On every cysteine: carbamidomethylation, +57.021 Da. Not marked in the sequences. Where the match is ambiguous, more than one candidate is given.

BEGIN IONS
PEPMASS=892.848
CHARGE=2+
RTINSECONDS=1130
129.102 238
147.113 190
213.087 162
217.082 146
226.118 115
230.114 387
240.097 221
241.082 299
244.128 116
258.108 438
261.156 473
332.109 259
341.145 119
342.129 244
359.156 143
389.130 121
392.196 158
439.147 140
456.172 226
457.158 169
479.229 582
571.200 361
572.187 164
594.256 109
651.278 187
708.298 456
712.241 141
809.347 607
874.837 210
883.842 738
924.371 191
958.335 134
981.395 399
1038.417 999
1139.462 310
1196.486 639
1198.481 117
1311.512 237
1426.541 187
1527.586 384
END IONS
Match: QETDDGTGGDTGGDSMNK - 99%
Modified residues: none
Monoisotopic mass: 1783.6803 Da
Bond coverage: 16 of 17
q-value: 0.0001
Residues the ladder does not order: Q1-E2
Identified fragments: y1-18 = 129.102, y1 = 147.113, internal TD = 217.082, a2 = 230.114, b2-18 = 240.097, b2-17 = 241.082, y2-17 = 244.128, b2 = 258.108, y2 = 261.156, internal TDD = 332.109, b3-18 = 341.145, b3-17 = 342.129, b3 = 359.156, internal TDDG = 389.130, y3 = 392.196, b4-18 = 456.172, b4-17 = 457.158, y4 = 479.229, b5-18 = 571.200, b5-17 = 572.187, y5 = 594.256, y6 = 651.278, y7 = 708.298, y8 = 809.347, precursor-18^2 = 883.842, y9 = 924.371, b10-18 = 958.335, y10 = 981.395, y11 = 1038.417, y12 = 1139.462, y13 = 1196.486, y14 = 1311.512, y15 = 1426.541, y16 = 1527.586

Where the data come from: The biological source of the sample is Giardia lamblia ATCC 50803. Proteomic comparison of two UV-mutagenesis-derived, in vitro selected metronidazole-resistant Giardia intestinalis lines (M1, M2) and a spontaneous sensitive revertant (M1NR) with their parental line WB-C6, to find changes underlying metronidazole resistance. Four replicates per line were grown without metronidazole; M1 was also grown with 20 µM metronidazole. Recorded for this sample: material: trophozoite cells; medium: TYI-S-33; strain: WB-C6; genotype: parental, metronidazole sensitive. Protein digestion was performed with trypsin. Recorded with HCD fragmentation (instrument: Q Exactive Plus).